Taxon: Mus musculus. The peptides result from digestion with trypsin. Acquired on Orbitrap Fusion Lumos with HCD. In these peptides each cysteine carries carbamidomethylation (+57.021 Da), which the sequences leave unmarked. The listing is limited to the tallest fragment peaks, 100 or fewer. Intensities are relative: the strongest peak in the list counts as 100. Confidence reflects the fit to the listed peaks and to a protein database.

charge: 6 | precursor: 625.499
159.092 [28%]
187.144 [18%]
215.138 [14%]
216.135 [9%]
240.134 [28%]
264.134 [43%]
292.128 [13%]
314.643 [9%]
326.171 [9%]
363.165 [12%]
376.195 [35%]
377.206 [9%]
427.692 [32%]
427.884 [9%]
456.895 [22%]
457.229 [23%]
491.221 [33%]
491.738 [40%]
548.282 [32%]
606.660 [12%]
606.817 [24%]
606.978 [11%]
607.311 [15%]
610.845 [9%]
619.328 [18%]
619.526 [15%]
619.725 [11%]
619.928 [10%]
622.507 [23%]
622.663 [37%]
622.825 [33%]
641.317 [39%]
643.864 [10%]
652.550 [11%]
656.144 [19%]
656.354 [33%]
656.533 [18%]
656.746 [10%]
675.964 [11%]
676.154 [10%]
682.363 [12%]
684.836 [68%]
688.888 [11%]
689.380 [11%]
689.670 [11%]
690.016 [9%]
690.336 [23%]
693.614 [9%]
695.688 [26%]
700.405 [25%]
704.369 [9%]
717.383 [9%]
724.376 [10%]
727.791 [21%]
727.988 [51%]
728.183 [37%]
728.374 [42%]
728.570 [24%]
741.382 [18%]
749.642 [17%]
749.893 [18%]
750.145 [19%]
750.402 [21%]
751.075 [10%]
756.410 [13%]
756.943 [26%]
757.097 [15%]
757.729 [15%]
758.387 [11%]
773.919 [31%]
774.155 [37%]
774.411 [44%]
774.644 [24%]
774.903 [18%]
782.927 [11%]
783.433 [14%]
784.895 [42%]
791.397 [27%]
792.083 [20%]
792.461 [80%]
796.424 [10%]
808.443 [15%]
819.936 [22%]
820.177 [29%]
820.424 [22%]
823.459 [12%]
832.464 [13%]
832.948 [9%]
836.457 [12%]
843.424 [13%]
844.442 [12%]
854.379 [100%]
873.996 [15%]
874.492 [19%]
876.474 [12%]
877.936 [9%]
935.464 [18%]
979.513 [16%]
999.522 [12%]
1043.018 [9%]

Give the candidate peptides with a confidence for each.
1. ITEKPSPPEKLGVTSVSKDSVSLSWLKPEHDGGSR, near certain, 99%

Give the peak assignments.
- 159.09: imm. W
- 187.14: a2
- 215.14: b2
- 216.14: internal-SK
- 314.64: y6++
- 326.17: b3-H2O
- 376.20: y4
- 377.21: b7++
- 427.69: y8++
- 427.88: y11+++
- 456.90: y12+++
- 457.23: y12+++ iso1
- 491.22: y5
- 491.74: y9++
- 548.28: y10++
- 610.85: b11++
- 622.51: precursor-H2O^6
- 622.66: precursor-NH3^6
- 622.83: precursor-NH3^6 iso1
- 641.32: y11++
- 656.35: b6
- 684.84: y12++
- 688.89: b13++
- 695.69: y19+++
- 741.38: y13++
- 750.40: precursor^5
- 756.41: b22+++
- 757.73: y21+++
- 773.92: b15-H2O++
- 774.41: b15-NH3++
- 782.93: b15++
- 783.43: b15++ iso1
- 784.90: y14++
- 791.40: y22+++
- 823.46: b16-H2O++
- 832.46: b16++
- 843.42: y24+++
- 854.38: y8
- 877.94: y16++
- 935.46: y17++
- 979.51: b9
- 999.52: y18++
- 1043.02: y19++

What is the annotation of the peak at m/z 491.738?
Ion y9++ is the peak at m/z 491.738: the last 9 residues (KPEHDGGSR), charge 2+.